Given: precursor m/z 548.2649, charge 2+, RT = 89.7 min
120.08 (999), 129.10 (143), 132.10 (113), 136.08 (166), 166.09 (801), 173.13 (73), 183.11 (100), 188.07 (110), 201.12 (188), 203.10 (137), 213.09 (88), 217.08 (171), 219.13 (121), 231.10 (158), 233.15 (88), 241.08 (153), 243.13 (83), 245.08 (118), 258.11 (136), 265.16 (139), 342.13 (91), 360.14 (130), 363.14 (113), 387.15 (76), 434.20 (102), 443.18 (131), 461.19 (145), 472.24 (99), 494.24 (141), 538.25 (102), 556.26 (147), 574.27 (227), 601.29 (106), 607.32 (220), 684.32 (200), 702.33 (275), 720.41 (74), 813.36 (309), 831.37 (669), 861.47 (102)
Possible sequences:
1) TEETLQEVF | almost certain
Formula: C48H74N10O19 | Calculated monoisotopic mass: 1094.5132 Da | Share of listed intensity explained: 65% | Cleavages seen: 7 of 8 | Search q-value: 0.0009 | Protein: Nucleolin (NCL, P19338) | Position in protein: 498-506 | Protein's organism: Homo sapiens
Peaks accounted for:
120.08 999 imm F
129.10 143 unknown
132.10 113 unknown
136.08 166 unknown
166.09 801 y1
173.13 73 unknown
183.11 100 unknown
188.07 110 unknown
201.12 188 unknown
203.10 137 a2
213.09 88 b2-H2O
217.08 171 unknown
219.13 121 unknown
231.10 158 b2
233.15 88 unknown
241.08 153 unknown
243.13 83 unknown
245.08 118 unknown
258.11 136 int. QE
265.16 139 y2
342.13 91 b3-H2O
360.14 130 b3
363.14 113 unknown
387.15 76 unknown
434.20 102 unknown
443.18 131 b4-H2O
461.19 145 b4
472.24 99 int. ETLQ
494.24 141 unknown
538.25 102 unknown
556.26 147 b5-H2O
574.27 227 b5
601.29 106 unknown
607.32 220 unknown
684.32 200 b6-H2O
702.33 275 b6
720.41 74 unknown
813.36 309 b7-H2O
831.37 669 b7
861.47 102 unknown

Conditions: The sample is from Homo sapiens. The sample: material: primary tumor tissue (large intestine); clinical group: colorectal adenocarcinoma; extract: HLA class I peptides (W6/32 immunoprecipitation). The peptides under study were measured in the absence of a protease digestion step. Mass spectrometer: Orbitrap Ascend.